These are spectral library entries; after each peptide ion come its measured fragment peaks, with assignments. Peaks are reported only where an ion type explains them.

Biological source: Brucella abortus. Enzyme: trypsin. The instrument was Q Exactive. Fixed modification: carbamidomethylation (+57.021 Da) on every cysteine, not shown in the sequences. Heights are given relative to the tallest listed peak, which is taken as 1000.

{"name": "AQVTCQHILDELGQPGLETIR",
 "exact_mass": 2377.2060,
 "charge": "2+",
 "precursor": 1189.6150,
 "peaks": [[175.12,210,"y1+"],[183.08,55,"b2-NH3+"],[200.10,198,"b2+"],[389.25,64,"y3+"],[785.45,1000,"y7+"],[797.37,182,"a7+"],[825.37,472,"b7+"],[910.46,79,"a8+"],[938.45,435,"b8+"],[970.54,424,"y9+"],[1040.53,60,"y18++"],[1051.54,148,"b9+"],[1083.60,241,"y10+"],[1166.55,267,"b10+"],[1180.60,69,"precursor-H2O++"],[1181.09,177,"precursor-NH3++"],[1212.66,355,"y11+"],[1295.61,114,"b11+"],[1327.69,372,"y12+"],[1408.67,111,"b12+"],[1440.77,751,"y13+"],[1553.86,438,"y14+"],[1593.76,302,"b14+"],[1690.90,283,"y15+"]]}
How sure: 99%

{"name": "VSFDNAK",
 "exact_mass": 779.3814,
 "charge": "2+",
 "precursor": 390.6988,
 "peaks": [[120.08,179,"F immonium"],[129.10,92,"y1-H2O+"],[130.09,22,"y1-NH3+"],[147.11,103,"y1+"],[158.09,32,"internal-NA-CO"],[159.11,314,"a2+"],[186.09,17,"internal-NA"],[187.11,150,"b2+"],[201.12,30,"y2-NH3+"],[207.11,130,"internal-SF-CO"],[218.15,156,"y2+"],[230.08,71,"internal-DN"],[235.11,82,"internal-SF"],[263.10,54,"internal-FD"],[301.11,29,"internal-DNA"],[315.17,84,"y3-NH3+"],[332.19,257,"y3+"],[350.14,60,"internal-SFD"],[377.15,151,"internal-FDN"],[430.19,90,"y4-NH3+"],[447.22,255,"y4+"],[464.18,56,"internal-SFDN"],[577.26,31,"y5-NH3+"],[594.29,469,"y5+"],[663.31,23,"y6-H2O+"],[664.30,29,"y6-NH3+"],[681.32,1000,"y6+"]]}
How sure: 99%

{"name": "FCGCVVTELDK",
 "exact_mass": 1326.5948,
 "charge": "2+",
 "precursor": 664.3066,
 "peaks": [[120.08,1000,"F immonium"],[129.10,124,"y1-H2O+"],[130.09,119,"y1-NH3+"],[133.04,69,"C(cam) immonium"],[147.11,146,"y1+"],[262.14,103,"y2+"],[280.11,71,"a2+"],[308.11,190,"b2+"],[317.13,114,"internal-GCV"],[358.16,121,"internal-ELD"],[375.22,117,"y3+"],[378.09,140,"internal-CGC"],[504.26,47,"y4+"],[590.78,50,"y10++"],[605.32,334,"y5+"],[704.38,265,"y6+"],[803.45,206,"y7+"],[963.48,121,"y8+"],[1020.50,741,"y9+"],[1180.53,59,"y10+"]]}
How sure: 99%

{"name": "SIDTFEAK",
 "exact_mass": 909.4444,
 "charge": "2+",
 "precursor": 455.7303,
 "peaks": [[120.08,104,"F immonium"],[129.10,100,"y1-H2O+"],[130.09,45,"y1-NH3+"],[147.11,41,"y1+"],[173.13,1000,"a2+"],[183.11,13,"b2-H2O+"],[200.14,16,"y2-H2O+"],[201.12,214,"b2+"],[217.08,30,"internal-DT"],[218.15,160,"y2+"],[221.13,23,"internal-TF-CO"],[229.12,25,"internal-ID"],[249.12,35,"internal-TF"],[277.12,68,"internal-FE"],[329.18,64,"y3-H2O+"],[346.14,90,"internal-DTF-H2O"],[347.19,43,"y3+"],[348.16,30,"internal-FEA"],[364.15,38,"internal-DTF"],[378.17,14,"internal-TFE"],[493.19,54,"internal-DTFE"],[595.31,92,"y5+"],[692.33,57,"y6-H2O+"],[693.31,27,"b6+"],[710.34,446,"y6+"]]}
How sure: 99%

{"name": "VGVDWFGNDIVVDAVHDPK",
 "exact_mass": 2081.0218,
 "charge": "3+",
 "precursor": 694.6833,
 "peaks": [[120.08,85,"F immonium"],[129.10,245,"a2+"],[147.11,109,"y1+"],[157.10,208,"b2+"],[159.09,328,"W immonium"],[226.16,127,"y2-H2O+"],[244.17,1000,"y2+"],[253.09,272,"internal-HD"],[272.13,93,"internal-GVD"],[274.12,233,"internal-DW-CO"],[287.10,85,"internal-GND"],[302.11,243,"internal-DW"],[371.19,71,"b4+"],[423.20,76,"internal-DAVH"],[434.17,113,"internal-FGND"],[496.25,130,"y4+"],[666.36,227,"y6+"],[763.39,93,"y14++"],[781.38,402,"y7+"],[880.45,566,"y8+"],[990.43,271,"b9+"],[1092.60,87,"y10+"]]}
How sure: 99%